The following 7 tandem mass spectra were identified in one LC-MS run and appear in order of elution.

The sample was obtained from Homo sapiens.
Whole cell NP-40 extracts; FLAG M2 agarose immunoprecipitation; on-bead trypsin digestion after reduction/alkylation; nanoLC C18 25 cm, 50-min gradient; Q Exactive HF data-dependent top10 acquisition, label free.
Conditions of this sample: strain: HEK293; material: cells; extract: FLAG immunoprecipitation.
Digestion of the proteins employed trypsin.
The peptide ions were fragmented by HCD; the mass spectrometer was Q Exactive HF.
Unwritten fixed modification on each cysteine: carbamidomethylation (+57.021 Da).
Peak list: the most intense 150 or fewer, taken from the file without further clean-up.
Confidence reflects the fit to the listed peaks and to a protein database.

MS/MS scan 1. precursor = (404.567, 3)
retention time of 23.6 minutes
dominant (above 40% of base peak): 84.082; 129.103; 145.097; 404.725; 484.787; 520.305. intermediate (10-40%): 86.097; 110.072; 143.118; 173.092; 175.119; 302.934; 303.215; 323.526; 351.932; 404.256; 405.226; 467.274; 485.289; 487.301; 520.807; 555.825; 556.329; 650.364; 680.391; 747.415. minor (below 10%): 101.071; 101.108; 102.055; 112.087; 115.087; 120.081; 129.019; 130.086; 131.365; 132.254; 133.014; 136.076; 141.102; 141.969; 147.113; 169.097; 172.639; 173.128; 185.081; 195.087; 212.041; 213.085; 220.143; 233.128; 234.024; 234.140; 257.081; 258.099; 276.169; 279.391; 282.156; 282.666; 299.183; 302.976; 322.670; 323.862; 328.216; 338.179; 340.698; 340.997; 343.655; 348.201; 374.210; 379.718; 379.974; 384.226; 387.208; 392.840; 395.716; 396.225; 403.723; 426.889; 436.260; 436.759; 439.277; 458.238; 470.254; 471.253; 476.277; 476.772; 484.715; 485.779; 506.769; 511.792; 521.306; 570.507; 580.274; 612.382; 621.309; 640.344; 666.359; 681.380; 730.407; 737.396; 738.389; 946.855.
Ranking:
* TAAPSVRPEKR (99%)
Explained peaks:
K-NH3 immonium	84.08
K immonium	101.11
E immonium	102.06
R-NH3 immonium	112.09
a2	145.10
b2	173.09
y1	175.12
y2	303.22
y8+++	323.53
y8+++ iso1	323.86
y7++	436.26
y7++ iso1	436.76
y8-NH3++	476.28
y8++	484.79
y8++ iso1	485.29
y9-NH3++	511.79
y9++	520.31
y9++ iso1	520.81
y9++ iso2	521.31
y10++	555.83
y10++ iso1	556.33
b7-NH3	666.36

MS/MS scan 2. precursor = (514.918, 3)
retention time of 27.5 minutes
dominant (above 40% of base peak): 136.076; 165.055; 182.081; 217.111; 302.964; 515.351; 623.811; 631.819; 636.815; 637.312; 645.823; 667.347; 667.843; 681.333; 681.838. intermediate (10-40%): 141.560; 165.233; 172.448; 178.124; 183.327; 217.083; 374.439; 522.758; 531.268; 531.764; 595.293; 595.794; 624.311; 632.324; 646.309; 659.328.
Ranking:
* RGGYRQQQSQTAY (90%)
Explained peaks:
Y immonium	136.08
y1	182.08
b9-NH3++	522.76
b9++	531.27
b10++	595.29
b10++ iso1	595.79
y10++	636.82
y10++ iso1	637.31
b11++	645.82
b12++	681.33
b12++ iso1	681.84

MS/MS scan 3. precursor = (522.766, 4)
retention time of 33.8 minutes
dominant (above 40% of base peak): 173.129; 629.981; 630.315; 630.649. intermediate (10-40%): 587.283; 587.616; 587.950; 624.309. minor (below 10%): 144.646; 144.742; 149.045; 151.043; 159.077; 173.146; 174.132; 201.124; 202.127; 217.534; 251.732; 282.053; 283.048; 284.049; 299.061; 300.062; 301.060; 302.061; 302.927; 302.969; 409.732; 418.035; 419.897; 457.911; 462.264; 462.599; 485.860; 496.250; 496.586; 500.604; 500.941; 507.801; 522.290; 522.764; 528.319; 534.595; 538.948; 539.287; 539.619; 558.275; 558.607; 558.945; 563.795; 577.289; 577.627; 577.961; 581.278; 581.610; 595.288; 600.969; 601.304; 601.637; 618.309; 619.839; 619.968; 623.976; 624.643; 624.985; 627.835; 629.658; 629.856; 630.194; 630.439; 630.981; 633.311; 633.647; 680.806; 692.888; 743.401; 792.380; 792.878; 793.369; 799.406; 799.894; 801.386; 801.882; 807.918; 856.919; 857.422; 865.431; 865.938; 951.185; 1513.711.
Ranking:
* SISADDDLQESSRRPQRK (90%)
Explained peaks:
internal SA	159.08
a2	173.13
a2 iso1	174.13
b2	201.12
b2 iso1	202.13
y11+++	462.26
y11+++ iso1	462.60
y12+++	500.60
y12+++ iso1	500.94
y8++	507.80
precursor++++	522.76
y4	528.32
y13+++	538.95
y13+++ iso1	539.29
y13+++ iso2	539.62
y14+++	577.29
y14+++ iso1	577.63
y14+++ iso2	577.96
y15+++	600.97
y15+++ iso1	601.30
y15+++ iso2	601.64
y10-NH3++	627.84
y16+++	629.98
y16+++ iso1	630.32
y16+++ iso2	630.65
y16+++ iso3	630.98
y11++	692.89
y13-NH3++	799.41
y13++	807.92
y14-NH3++	856.92
y14-NH3++ iso1	857.42
y14++	865.43
y14++ iso1	865.94

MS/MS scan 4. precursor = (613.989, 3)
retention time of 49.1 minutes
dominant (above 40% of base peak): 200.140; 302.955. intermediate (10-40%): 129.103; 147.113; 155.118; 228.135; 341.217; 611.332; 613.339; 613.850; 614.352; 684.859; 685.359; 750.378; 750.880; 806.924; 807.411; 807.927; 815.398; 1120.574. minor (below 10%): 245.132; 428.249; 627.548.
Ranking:
* NILMFTGETEATKEKK (90%)
Explained peaks:
y1-H2O	129.10
y1	147.11
a2	200.14
b2	228.14
internal LM	245.13
b3	341.22
y11++	611.33
y12++	684.86
y12++ iso1	685.36
y13++	750.38
y13++ iso1	750.88
y14++	806.92
y10	1120.57

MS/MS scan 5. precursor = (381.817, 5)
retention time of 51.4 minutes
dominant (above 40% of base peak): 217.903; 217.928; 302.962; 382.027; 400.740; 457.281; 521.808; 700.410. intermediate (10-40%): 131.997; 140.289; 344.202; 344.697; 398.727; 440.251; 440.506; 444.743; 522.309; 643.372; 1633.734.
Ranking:
* FGSSKIDKELINRIER (90%)
Explained peaks:
y5++	344.20
y6++	400.74
y7++	457.28
y8++	521.81
y8++ iso1	522.31
y10++	643.37

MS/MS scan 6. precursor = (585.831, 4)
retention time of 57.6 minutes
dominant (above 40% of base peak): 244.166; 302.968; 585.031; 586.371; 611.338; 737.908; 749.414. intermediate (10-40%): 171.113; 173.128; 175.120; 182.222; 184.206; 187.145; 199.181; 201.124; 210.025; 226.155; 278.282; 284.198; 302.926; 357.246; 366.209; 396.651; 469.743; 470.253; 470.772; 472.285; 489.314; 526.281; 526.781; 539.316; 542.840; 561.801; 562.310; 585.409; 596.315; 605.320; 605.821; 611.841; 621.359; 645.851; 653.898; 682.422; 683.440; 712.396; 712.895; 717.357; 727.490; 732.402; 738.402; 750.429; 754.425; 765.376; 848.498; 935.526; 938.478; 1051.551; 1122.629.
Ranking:
* GIIPNKNRAEQLASVQYTLPK (90%)
Explained peaks:
b2	171.11
y2-H2O	226.16
y2	244.17
b3	284.20
y3	357.25
y6-H2O++	366.21
b11++	611.34
b11++ iso1	611.84
y5	621.36
y6-NH3	732.40
b14-H2O++	737.91
y6	749.41
y7	848.50
y8	935.53

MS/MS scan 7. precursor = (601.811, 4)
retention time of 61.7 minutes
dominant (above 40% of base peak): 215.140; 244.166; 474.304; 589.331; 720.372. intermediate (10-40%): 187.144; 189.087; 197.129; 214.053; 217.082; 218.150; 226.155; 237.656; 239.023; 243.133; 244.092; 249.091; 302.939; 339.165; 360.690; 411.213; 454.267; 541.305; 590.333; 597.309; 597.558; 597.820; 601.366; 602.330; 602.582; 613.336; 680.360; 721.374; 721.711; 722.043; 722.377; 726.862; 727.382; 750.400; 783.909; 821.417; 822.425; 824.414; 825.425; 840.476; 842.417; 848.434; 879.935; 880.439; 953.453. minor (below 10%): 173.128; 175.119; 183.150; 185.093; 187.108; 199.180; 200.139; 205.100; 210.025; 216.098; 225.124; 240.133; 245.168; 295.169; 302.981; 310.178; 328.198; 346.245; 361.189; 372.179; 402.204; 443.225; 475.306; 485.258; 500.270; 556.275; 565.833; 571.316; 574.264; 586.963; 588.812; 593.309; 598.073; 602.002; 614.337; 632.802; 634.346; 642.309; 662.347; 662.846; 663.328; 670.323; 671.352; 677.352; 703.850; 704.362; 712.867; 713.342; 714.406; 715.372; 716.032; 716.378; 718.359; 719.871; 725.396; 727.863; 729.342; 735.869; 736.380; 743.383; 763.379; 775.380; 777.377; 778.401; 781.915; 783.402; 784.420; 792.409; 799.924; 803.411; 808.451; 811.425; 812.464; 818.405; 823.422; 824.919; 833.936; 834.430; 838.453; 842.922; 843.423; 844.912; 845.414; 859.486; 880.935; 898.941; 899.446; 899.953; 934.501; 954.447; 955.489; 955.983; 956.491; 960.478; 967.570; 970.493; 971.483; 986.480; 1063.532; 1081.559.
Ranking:
* ELNEDKLEKLEELTMDGAKAK (99%)
Explained peaks:
y2-H2O	200.14
a2	215.14
internal NE-CO	216.10
y2	218.15
b2-H2O	225.12
y5++	237.66
b2	243.13
internal NE	244.09
y6++	295.17
internal GAKA	328.20
b3-H2O	339.17
y3	346.25
y7++	360.69
y7++ iso1	361.19
internal LEE	372.18
y8-H2O++	402.20
y8++	411.21
y5	474.30
y5 iso1	475.31
internal LEEL	485.26
internal EKLE	500.27
y6-H2O	571.32
y6	589.33
y6 iso1	590.33
precursor-H2O++++	597.31
precursor-NH3++++	597.56
b10-H2O++	597.82
b11-H2O++	662.35
b11-H2O++ iso1	662.85
b17+++	663.33
b11++	671.35
y7	720.37
y7 iso1	721.37
y7 iso2	722.38
b12-H2O++	726.86
b6	729.34
b12++	735.87
y14++	781.92
b13-H2O++	783.40
b13-NH3++	783.91
b13++	792.41
y8-H2O	803.41
y8	821.42
y8 iso1	822.43
y8 iso2	823.42
b7-H2O	824.41
b14-H2O++	833.94
b14-H2O++ iso1	834.43
y15++	838.45
b7	842.42
b7 iso1	843.42
y9	934.50
b8-H2O	953.45
b8	971.48
y10	1063.53
y19++	1081.56